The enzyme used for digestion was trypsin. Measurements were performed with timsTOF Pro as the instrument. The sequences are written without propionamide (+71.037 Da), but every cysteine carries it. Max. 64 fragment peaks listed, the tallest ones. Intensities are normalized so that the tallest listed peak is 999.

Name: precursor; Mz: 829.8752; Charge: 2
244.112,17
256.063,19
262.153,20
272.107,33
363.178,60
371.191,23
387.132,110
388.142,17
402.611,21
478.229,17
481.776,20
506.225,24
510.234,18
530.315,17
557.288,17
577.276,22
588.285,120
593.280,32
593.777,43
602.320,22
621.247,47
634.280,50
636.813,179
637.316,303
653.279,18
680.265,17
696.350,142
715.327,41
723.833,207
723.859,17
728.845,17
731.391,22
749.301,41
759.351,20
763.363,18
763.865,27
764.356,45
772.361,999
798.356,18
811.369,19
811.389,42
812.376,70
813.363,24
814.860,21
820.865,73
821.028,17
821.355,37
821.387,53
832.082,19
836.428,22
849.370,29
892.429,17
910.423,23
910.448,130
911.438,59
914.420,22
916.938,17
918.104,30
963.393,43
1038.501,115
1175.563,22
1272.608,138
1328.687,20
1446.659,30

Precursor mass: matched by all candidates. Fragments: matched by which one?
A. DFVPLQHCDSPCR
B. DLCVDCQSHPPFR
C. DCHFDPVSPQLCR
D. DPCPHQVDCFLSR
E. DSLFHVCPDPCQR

D, namely DPCPHQVDCFLSR. Matching b and y ions: 1 for A, 1 for B, 1 for C, 16 for D and 2 for E.

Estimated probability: 0.99
Fragment ions: 244.112 -> PC-CO internal | 262.153 -> y2 | 272.107 -> PC internal | 363.178 -> PHQ internal | 387.132 -> b3 | 577.276 -> PHQVD internal | 588.285 -> y9++ | 621.247 -> b5 | 634.280 -> PCPHQ internal | 636.813 -> y10++ | 696.350 -> y5 | 715.327 -> y11-NH3++ | 723.833 -> y11++ | 749.301 -> b6 | 763.363 -> y12-H2O++ | 763.865 -> y12-H2O++ M+1 | 772.361 -> y12++ | 811.369 -> y6 | 820.865 -> precursor-H2O++ | 821.355 -> precursor-NH3++ | 892.429 -> y7-H2O | 910.448 -> y7 | 963.393 -> b8 | 1038.501 -> y8 | 1175.563 -> y9 | 1272.608 -> y10 | 1446.659 -> y11